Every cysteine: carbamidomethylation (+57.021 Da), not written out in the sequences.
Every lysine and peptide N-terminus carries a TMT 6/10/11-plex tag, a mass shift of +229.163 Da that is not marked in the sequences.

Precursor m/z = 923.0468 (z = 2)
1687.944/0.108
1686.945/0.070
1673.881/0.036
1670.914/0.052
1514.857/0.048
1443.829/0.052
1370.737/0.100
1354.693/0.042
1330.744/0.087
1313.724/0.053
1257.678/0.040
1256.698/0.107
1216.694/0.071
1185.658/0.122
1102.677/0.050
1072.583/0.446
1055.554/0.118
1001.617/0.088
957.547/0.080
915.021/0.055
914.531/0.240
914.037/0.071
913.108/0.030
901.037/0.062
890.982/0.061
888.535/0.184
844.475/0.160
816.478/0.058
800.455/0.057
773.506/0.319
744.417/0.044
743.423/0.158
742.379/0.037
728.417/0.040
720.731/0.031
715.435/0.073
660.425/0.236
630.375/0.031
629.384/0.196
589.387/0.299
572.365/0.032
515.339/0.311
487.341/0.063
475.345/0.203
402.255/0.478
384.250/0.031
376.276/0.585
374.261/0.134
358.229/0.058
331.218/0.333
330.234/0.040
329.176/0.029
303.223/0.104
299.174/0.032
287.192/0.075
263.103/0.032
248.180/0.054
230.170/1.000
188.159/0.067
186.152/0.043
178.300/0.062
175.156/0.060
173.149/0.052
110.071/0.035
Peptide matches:
1. TALNNTLDLANVK, confident
Formula: C75[13C]8H143N19[15N]2O25
Explained intensity: 82%
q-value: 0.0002
Species: Mus musculus
Observed mass: 1844.079 Da
Explained peaks:
230.17	intact tag
303.22	a1+
331.22	b1+
374.26	a2+
376.28	y1+
384.25	b2-H2O+
402.26	b2+
475.35	y2+
487.34	a3+
515.34	b3+
572.37	y3-NH3+
589.39	y3+
629.38	b4+
660.43	y4+
715.44	a5+
743.42	b5+
773.51	y5+
816.48	a6+
844.48	b6+
888.54	y6+
914.04	p-H2O++
914.53	p-NH3++
957.55	b7+
1001.62	y7+
1055.55	b8-NH3+
1072.58	b8+
1102.68	y8+
1185.66	b9+
1216.69	y9+
1256.70	b10+
1313.72	y10-NH3+
1330.74	y10+
1370.74	b11+
1443.83	y11+
1514.86	y12+

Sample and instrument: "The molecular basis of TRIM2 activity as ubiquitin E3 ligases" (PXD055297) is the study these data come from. The study covers Homo sapiens and Mus musculus. The sample: method: TMT isobaric labelling, high pH reversed-phase fractionation, nanoLC-MS/MS DDA; fraction: fraction 3. Cleaved with trypsin. Fragmentation was carried out by HCD.